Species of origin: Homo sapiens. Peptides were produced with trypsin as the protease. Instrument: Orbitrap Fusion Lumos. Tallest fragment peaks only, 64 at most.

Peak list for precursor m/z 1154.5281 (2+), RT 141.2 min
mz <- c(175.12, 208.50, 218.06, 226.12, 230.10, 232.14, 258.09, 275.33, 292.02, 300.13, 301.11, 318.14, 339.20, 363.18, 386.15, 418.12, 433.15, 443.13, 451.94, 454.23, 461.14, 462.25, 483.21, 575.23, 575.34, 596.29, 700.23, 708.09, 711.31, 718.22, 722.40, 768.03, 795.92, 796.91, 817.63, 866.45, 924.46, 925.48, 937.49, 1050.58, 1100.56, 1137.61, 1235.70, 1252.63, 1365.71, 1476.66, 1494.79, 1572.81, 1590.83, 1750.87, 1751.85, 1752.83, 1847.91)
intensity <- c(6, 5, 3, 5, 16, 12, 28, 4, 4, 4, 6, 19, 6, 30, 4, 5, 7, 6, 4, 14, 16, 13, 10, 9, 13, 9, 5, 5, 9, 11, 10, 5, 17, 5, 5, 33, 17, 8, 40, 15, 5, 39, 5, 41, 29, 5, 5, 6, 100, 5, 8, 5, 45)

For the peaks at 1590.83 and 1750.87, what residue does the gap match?
A gap of 160.04 fits cysteine (C) with carbamidomethylation, residue mass 160.03.

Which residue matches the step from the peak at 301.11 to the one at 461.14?
Spacing 160.03 -> cysteine (C) with carbamidomethylation, residue mass 160.03.

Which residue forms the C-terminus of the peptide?
It is arginine (R).

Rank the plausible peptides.
N(+0.98)GAGC(+57.02)PC(+57.02)PQLDSLAGSFLVMGR
P(correct): 98%

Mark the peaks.
| m/z | ion |
|---|---|
| 175.12 | y1 |
| 218.06 | GC(+57.02) internal |
| 226.12 | PQ internal |
| 230.10 | C(+57.02)P-CO internal |
| 232.14 | y2 |
| 258.09 | C(+57.02)P internal |
| 301.11 | b4 |
| 339.20 | PQL internal |
| 363.18 | y3 |
| 418.12 | C(+57.02)PC(+57.02) internal |
| 433.15 | a5 |
| 443.13 | b5-H2O |
| 454.23 | PQLD internal |
| 461.14 | b5 |
| 462.25 | y4 |
| 483.21 | PC(+57.02)PQ internal |
| 575.34 | y5 |
| 596.29 | PC(+57.02)PQL internal |
| 700.23 | b7-H2O |
| 711.31 | PC(+57.02)PQLD internal |
| 718.22 | b7 |
| 722.40 | y6 |
| 795.92 | y15²⁺ |
| 866.45 | y8 |
| 924.46 | y17²⁺ |
| 937.49 | y9 |
| 1050.58 | y10 |
| 1137.61 | y11 |
| 1252.63 | y12 |
| 1365.71 | y13 |
| 1572.81 | y15-H2O |
| 1590.83 | y15 |
| 1750.87 | y16 |
| 1847.91 | y17 |

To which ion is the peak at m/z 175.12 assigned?
Assignment for m/z 175.12: y1, i.e. the last residue (R), charge 1+.

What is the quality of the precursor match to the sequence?
Calc. m/z 1154.5296, error -1.3 ppm.

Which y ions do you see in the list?
y1, y2, y3, y4, y5, y6, y8, y9, y10, y11, y12, y13, y15, y16 and y17.